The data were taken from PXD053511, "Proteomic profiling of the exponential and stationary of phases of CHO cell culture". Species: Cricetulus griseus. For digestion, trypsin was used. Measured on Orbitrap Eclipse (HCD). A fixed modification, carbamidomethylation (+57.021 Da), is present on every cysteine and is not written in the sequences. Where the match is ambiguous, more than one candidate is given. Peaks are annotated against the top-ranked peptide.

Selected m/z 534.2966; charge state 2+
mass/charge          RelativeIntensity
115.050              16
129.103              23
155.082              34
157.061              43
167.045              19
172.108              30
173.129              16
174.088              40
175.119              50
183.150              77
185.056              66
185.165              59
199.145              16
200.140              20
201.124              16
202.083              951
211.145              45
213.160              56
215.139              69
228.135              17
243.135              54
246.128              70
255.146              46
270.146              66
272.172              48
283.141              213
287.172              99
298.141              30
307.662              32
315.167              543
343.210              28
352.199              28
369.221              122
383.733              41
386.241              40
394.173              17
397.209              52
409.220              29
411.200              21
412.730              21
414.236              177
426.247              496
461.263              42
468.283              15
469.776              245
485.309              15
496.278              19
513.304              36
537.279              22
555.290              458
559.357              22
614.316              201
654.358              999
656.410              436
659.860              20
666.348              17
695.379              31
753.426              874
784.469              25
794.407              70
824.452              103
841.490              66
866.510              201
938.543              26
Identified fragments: 654.358 -> y6, 202.083 -> b2, 753.426 -> y7, 315.167 -> b3, 426.247 -> y4, 555.290 -> y5, 866.510 -> y8, 414.236 -> b4, 369.221 -> y3, 287.172 -> a3, 185.056 -> b2-17, 185.165 -> internal IV-28, 213.160 -> internal IV, 397.209 -> b4-17, 175.119 -> y1, 272.172 -> y2, 255.146 -> y2-17, 386.241 -> a4, 174.088 -> a2, 513.304 -> b5, 155.082 -> internal GP, 298.141 -> b3-17, 409.220 -> y4-17, 352.199 -> y3-17, 537.279 -> y5-18, 200.140 -> internal NI-28, 496.278 -> b5-17, 228.135 -> internal NI, 199.145 -> internal VV, 485.309 -> a5
Interpretation: SNIVVEGPPR
Posterior probability: 99%
Runners-up: none found
Molecular formula: C46H78N14O15
Precursor error: +1.4 ppm
Intensity explained: 72%
Bond coverage: 8 of 9
Neutral mass: 1066.579 Da
Residues the ladder does not order: S1-N2
Looks chimeric with: GAPGQPGTILR/2 at m/z 533.80, with 283.141 -> b4, 411.200 -> b5, 559.357 -> y5, 656.410 -> y6, 784.469 -> y7, 841.490 -> y8, 938.543 -> y9